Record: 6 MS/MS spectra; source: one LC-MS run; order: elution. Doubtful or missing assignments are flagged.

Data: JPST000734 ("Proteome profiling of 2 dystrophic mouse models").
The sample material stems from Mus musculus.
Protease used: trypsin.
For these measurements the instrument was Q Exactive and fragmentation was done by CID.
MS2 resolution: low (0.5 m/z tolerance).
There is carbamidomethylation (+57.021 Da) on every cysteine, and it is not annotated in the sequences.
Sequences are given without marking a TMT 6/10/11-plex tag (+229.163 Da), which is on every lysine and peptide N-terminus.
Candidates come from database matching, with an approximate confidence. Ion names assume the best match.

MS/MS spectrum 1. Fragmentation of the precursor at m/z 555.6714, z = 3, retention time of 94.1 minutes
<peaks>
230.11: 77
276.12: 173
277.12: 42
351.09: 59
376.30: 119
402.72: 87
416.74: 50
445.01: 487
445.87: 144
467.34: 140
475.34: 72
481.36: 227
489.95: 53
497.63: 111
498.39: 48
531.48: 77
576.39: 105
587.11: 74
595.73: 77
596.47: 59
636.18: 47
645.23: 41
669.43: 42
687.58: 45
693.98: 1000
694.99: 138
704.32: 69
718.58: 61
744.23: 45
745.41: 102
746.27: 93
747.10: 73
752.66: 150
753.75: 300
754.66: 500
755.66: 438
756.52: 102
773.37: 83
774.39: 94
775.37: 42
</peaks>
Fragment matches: {"376.30": "y1", "475.34": "y2", "576.39": "y3", "704.32": "y4", "481.36": "b4++"}
Best match: KNMEQTVK, probability 90%

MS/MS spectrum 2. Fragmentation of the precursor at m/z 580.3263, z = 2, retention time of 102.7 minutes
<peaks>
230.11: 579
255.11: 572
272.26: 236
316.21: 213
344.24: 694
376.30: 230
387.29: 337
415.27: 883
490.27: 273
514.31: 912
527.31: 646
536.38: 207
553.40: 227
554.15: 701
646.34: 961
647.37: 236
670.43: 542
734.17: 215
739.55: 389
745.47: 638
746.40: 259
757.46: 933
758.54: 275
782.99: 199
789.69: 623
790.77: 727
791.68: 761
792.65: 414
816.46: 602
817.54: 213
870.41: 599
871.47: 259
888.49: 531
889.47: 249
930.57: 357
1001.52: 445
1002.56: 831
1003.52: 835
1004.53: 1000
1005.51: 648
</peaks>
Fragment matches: {"272.26": "y2", "490.27": "y4", "646.34": "y6", "745.47": "y7", "816.46": "y8", "344.24": "b1", "415.27": "b2", "514.31": "b3", "670.43": "b5", "757.46": "b6", "888.49": "b7", "553.40": "b4-H2O", "316.21": "a1", "387.29": "a2", "647.37": "y6 isotope", "746.40": "y7 isotope", "758.54": "b6 isotope", "817.54": "y8 isotope", "889.47": "b7 isotope"}
Best match: NAVGVSMPR, probability 99%

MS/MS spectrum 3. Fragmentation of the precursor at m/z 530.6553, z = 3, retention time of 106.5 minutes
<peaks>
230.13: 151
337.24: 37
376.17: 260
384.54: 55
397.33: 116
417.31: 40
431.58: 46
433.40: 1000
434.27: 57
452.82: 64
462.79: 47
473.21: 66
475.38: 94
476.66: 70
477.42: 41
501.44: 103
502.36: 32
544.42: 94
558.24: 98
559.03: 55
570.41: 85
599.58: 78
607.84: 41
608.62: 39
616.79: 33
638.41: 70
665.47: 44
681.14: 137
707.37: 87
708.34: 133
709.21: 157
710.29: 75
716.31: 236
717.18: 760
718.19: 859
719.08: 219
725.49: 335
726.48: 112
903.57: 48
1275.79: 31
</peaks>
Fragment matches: {"376.17": "y1", "475.38": "y2", "638.41": "y3", "725.49": "y4", "433.40": "b3++", "476.66": "b4++", "558.24": "b5++", "607.84": "b6++", "707.37": "y4-H2O", "708.34": "y4-NH3", "726.48": "y4 isotope"}
Best match: YKDSYVK, probability 99%

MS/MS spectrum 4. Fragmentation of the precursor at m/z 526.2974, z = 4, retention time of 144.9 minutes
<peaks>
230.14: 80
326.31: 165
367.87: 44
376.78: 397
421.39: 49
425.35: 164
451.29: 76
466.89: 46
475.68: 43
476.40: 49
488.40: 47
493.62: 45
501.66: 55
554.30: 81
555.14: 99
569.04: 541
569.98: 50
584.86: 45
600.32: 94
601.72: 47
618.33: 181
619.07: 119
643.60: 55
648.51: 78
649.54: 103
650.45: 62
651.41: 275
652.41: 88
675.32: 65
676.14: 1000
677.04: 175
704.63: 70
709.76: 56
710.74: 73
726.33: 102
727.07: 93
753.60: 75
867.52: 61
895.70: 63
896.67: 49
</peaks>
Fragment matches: {"554.30": "y4", "651.41": "y5", "326.31": "y5++", "376.78": "y6++", "867.52": "y7", "569.04": "b6++", "676.14": "b8++", "726.33": "b9++", "618.33": "b7++ or y11-H2O++", "652.41": "y5 isotope"}
Best match: DKFTSVVDTPEHLR, probability 99%

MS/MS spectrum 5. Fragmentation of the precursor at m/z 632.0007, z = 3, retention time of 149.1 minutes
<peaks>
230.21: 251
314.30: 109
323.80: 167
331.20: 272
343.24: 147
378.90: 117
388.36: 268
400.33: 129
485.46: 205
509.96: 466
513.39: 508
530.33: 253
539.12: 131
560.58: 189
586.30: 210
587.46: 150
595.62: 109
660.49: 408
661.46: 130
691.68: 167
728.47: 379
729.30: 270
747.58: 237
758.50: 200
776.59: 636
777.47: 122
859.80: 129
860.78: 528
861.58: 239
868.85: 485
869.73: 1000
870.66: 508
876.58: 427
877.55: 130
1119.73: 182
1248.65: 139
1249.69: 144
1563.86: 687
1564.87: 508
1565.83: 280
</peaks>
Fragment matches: {"388.36": "y7++", "876.58": "y8", "509.96": "b7++", "660.49": "b10++", "860.78": "b14++", "747.58": "a5", "560.58": "y10++ or b8++", "1119.73": "y10 or b8", "877.55": "y8 isotope"}
Best match: MEDLGENTTVLSSLR, probability 60%

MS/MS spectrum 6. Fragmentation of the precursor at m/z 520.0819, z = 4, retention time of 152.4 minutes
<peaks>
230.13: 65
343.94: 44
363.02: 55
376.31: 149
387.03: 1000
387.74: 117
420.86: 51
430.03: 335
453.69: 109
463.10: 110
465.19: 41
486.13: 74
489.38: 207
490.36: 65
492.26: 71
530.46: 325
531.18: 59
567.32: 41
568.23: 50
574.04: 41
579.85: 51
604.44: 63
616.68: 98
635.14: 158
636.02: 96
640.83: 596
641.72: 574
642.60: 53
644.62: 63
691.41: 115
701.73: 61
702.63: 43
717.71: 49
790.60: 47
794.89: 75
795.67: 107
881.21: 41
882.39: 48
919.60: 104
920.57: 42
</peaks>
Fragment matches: {"376.31": "y1", "489.38": "y2", "604.44": "y3", "691.41": "y4", "790.60": "y5", "919.60": "y6", "343.94": "b2++", "644.62": "b5++", "430.03": "b5+++", "463.10": "b6+++", "530.46": "b8+++", "490.36": "y2 isotope", "920.57": "y6 isotope"}
Best match: KVKDEVSDLK, probability 99%